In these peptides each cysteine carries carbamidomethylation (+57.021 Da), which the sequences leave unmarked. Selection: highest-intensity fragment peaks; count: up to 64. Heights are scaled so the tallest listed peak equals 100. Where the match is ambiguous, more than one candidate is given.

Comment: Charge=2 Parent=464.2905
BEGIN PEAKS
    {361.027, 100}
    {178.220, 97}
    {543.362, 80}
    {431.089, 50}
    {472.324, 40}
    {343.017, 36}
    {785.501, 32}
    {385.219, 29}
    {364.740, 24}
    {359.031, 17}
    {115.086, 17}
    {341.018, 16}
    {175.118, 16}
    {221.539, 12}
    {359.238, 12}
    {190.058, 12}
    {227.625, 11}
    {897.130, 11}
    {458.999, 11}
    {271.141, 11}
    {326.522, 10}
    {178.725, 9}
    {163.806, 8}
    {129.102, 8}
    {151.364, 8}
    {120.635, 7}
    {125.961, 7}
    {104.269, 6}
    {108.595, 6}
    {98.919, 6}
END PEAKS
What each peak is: a(2) 115.086; y(1) 175.118; y(3) 359.238; b(3) 385.219; y(4) 472.324; y(5) 543.362; y(6) 785.501
Call: AAK(gg)ALLAR, secure
Formula: C40H74N14O11; Theoretical neutral mass: 926.5661 Da; Precursor mass error: +0.3 ppm; Cleavages seen: 5 of 7; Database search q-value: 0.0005; Measured neutral mass: 926.566 Da; Order not fixed by the main ion series: L6-A7

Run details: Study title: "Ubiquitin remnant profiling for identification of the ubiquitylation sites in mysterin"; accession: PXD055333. Taxon: Homo sapiens. Digestion enzyme: trypsin. Tandem mass spectra were obtained on Orbitrap Fusion Lumos by means of HCD fragmentation.